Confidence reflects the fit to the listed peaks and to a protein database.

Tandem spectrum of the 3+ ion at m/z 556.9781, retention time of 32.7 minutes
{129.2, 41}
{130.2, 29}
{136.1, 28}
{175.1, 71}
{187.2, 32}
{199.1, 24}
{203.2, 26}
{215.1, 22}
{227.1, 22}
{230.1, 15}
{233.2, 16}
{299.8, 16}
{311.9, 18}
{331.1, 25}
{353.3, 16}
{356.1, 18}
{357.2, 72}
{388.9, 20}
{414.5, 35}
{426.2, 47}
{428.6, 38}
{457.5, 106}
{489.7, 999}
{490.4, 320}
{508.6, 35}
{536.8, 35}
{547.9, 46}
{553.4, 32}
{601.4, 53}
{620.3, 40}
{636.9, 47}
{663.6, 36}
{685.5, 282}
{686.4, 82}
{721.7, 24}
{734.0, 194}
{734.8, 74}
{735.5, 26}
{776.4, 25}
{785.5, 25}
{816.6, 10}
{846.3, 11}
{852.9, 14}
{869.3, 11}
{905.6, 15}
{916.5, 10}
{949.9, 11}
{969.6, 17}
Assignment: TTPPGPGRPSVPVPGPR (confidence 99%)
PTMs: none; Molecular formula: C74H121N23O21; Precursor mass error: +1.0 ppm; Cleavages seen: 5 of 16; Species: Mus musculus; Precursor neutral mass: 1667.912 Da; Order not shown by the fragments: G5-R8, P9-V13, P14-R17
Marked peaks:
mz,ion
489.7,y15+++
685.5,y14++
734.0,y15++
457.5,y14+++
636.9,y13++
426.2,y4
203.2,b2
905.6,y9

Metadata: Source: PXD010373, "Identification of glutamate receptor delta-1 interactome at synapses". The origin of the sample is Mus musculus. The sample: strain: Swiss; material: brain synaptic membrane fraction; time: postnatal day 15; extract: immunoprecipitation, on-bead tryptic digest. The protein sample was treated with trypsin for digestion. Measured on Orbitrap Fusion Lumos (HCD). Fragment masses are of low resolution, good to about 0.5 m/z.